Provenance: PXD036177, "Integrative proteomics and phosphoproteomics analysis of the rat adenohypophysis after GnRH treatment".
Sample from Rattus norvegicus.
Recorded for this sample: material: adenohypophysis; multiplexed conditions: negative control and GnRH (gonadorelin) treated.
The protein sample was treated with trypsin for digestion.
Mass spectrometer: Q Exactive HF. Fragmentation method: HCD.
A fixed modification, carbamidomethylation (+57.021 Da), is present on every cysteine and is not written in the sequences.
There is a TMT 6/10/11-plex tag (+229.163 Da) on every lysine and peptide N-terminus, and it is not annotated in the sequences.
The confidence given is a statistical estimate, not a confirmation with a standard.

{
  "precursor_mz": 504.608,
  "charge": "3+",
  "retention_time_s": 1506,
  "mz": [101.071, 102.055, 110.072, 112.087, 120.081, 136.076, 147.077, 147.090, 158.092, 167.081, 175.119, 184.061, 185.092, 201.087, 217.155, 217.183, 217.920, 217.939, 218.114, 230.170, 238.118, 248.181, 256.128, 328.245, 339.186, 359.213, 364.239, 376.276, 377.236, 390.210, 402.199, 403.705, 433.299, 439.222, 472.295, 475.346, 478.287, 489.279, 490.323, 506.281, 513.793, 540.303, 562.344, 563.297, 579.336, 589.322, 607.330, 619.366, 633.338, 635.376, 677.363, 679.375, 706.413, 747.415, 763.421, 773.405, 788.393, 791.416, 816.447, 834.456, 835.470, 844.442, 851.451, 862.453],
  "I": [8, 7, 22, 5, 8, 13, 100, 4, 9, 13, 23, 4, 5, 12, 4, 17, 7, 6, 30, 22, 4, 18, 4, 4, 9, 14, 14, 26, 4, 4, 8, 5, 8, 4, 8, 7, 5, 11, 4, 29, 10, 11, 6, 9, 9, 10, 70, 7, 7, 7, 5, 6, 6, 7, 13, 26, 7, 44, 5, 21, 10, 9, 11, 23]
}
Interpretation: FYHEACVK
Posterior probability: 99%
Modified residues: only the fixed ones
Chemical formula: C64[13C]8H108N14[15N]2O17S
Share of listed intensity explained: 19%
Bonds covered: 7 of 7
Neutral mass: 1510.802 Da
Residues whose order the peaks leave open: none
Labelled peaks:
- immonium E, 102.055
- immonium H, 110.072
- immonium F, 120.081
- immonium Y, 136.076
- intact tag, 230.170
- b3++, 339.186
- y1, 376.276
- b1, 377.236
- b4++, 403.705
- b5++, 439.222
- y2, 475.346
- b2, 540.303
- y3, 635.376
- b3, 677.363
- y4, 706.413
- b4-H2O, 788.393